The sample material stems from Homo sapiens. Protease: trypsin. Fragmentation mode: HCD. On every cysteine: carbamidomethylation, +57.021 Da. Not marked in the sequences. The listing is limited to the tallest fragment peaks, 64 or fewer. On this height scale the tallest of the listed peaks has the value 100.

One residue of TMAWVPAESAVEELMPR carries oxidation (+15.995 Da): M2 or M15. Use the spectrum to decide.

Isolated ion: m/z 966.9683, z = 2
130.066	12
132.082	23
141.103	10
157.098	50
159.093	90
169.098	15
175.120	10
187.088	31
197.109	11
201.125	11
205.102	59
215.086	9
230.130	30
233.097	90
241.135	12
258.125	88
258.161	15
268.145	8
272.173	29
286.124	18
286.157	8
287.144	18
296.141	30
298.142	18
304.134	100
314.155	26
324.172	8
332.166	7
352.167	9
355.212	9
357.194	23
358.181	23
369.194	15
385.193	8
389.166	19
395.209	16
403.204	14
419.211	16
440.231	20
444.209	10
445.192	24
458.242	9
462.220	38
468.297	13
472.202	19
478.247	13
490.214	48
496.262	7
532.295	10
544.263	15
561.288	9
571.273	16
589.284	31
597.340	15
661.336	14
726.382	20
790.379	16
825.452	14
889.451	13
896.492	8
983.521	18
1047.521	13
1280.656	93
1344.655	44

With the modification at M15, the peptide reads TMAWVPAESAVEELM[Oxidation]PR. The observation of b2 at 233.097, b3 at 304.134 and b4 at 490.214 is consistent with M15 and inconsistent with M2.

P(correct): 99%
Annotated peaks:
y1: 175.12
y2: 272.17
y3: 419.21
y4: 532.30
y5: 661.34
y6: 790.38
y7: 889.45
y9: 1047.52
y12: 1344.66
b2: 233.10
b3: 304.13
b4: 490.21
b5: 589.28
y3-CH4SO: 355.21
y4-CH4SO: 468.30
y5-CH4SO: 597.34
y6-CH4SO: 726.38
y7-CH4SO: 825.45
y8-CH4SO: 896.49
y9-CH4SO: 983.52
y12-CH4SO: 1280.66
b2-H2O: 215.09
b3-H2O: 286.12
b4-H2O: 472.20
b5-H2O: 571.27
a2: 205.10
a4: 462.22
a5: 561.29
internal PA-CO: 141.10
internal PA: 169.10
internal AW-CO: 230.13
internal AW: 258.13
internal WV-CO: 258.16
internal WV: 286.16
internal PAE: 298.14
internal AWV: 357.19
internal LM[Oxidation]P: 358.18
internal MAW: 389.17
immonium W: 159.09